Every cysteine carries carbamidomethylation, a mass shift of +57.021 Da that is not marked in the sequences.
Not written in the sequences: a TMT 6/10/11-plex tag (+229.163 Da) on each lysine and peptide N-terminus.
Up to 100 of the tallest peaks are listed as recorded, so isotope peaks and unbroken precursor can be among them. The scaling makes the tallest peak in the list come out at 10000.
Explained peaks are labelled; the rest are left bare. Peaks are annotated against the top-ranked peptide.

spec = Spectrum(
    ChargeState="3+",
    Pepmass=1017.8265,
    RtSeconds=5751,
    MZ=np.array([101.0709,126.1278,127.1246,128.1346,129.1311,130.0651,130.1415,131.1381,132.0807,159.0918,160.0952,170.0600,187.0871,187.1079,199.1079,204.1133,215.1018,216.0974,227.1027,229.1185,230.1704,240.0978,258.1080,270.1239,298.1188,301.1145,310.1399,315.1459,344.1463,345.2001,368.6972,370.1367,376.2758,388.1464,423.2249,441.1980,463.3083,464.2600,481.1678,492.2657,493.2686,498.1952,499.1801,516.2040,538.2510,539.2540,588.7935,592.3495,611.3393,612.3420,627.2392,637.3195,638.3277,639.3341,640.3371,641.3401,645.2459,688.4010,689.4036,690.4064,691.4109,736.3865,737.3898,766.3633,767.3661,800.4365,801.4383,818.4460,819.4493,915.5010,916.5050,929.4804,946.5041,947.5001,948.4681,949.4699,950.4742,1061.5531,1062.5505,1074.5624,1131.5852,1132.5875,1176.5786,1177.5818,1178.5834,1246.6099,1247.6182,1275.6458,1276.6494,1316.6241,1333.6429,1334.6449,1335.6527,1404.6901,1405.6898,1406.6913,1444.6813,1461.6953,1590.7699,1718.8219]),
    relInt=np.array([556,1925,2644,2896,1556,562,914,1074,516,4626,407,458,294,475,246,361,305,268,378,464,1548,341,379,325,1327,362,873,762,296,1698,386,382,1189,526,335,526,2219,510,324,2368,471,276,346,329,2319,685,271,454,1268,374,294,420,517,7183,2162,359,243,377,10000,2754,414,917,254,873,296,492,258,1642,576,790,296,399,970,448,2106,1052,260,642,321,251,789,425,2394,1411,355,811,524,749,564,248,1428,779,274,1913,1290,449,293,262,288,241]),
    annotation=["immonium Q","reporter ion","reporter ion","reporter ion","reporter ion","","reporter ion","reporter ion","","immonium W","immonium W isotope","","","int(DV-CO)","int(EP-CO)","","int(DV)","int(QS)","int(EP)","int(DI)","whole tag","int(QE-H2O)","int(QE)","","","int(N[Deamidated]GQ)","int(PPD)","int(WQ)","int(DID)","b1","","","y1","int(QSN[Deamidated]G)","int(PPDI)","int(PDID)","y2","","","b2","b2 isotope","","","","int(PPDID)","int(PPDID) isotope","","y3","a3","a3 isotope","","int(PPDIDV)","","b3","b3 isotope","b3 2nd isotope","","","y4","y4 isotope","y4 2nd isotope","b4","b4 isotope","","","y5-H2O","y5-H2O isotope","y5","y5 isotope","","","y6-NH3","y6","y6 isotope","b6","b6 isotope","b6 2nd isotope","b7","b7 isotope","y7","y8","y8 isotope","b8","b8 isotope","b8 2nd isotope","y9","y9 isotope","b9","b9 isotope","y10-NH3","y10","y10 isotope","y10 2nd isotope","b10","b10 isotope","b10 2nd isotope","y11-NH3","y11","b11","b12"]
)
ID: DFFPPDIDVEWQSN[Deamidated]GQQEPESK
Probability: 99%
Calculated mass: 3050.4551 Da; Mass error: +0.8 ppm; Intensity explained: 89%; Bonds covered: 20 of 21; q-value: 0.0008

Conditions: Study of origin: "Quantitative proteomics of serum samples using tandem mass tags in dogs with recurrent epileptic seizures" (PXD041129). Source organism: Canis lupus. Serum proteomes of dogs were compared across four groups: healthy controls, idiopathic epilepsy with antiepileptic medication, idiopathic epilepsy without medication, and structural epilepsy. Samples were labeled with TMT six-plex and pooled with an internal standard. Sample conditions: material: serum. Digestion protease: trypsin. Source instrument: Q Exactive.